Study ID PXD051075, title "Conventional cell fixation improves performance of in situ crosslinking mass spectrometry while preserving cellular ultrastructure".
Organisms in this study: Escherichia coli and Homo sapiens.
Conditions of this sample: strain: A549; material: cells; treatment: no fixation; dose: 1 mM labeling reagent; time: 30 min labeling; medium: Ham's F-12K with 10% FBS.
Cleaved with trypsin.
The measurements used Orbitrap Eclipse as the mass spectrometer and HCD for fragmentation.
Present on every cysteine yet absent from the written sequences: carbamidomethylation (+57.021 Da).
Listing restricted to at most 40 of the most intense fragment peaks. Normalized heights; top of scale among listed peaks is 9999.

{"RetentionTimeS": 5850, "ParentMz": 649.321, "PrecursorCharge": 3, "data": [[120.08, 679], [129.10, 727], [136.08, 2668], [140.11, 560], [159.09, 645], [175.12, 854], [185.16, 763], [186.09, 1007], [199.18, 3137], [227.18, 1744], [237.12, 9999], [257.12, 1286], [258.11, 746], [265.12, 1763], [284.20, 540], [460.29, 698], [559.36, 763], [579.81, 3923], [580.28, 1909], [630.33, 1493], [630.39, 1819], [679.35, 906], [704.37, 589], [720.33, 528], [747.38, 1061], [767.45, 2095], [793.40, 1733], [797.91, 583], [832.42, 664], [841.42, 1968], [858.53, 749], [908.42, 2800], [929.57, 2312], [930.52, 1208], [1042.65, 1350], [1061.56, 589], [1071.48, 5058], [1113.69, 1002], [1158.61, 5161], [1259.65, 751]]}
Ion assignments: y1+ = 175.12; y3+ = 460.29; y4+ = 559.36; y5+ = 630.39; y6+ = 767.45; y7+ = 930.52; y8+ = 1061.56; y9+ = 1158.61; y9++ = 579.81; y10+ = 1259.65; y10++ = 630.33; y12++ = 747.38; y13++ = 797.91; y14++ = 841.42; b2+ = 265.12; y14-H2O++ = 832.42; a2+ = 237.12; immonium F = 120.08; immonium Y = 136.08
Matches:
1) TYSTSFTPMYHAVTK(prop)R	0.90
Modified residues: propionylation on K15 | Elemental formula: C88H132N22O26S | Calculated monoisotopic mass: 1944.9404 Da | Cleavages seen: 12 of 15 | From protein: Glutathione reductase, mitochondrial (GSR, P00390) | Protein positions: 442-457 | Precursor neutral mass: 1944.941 Da | Residues the ladder does not order: T1-Y2, S5-F6, T14-K15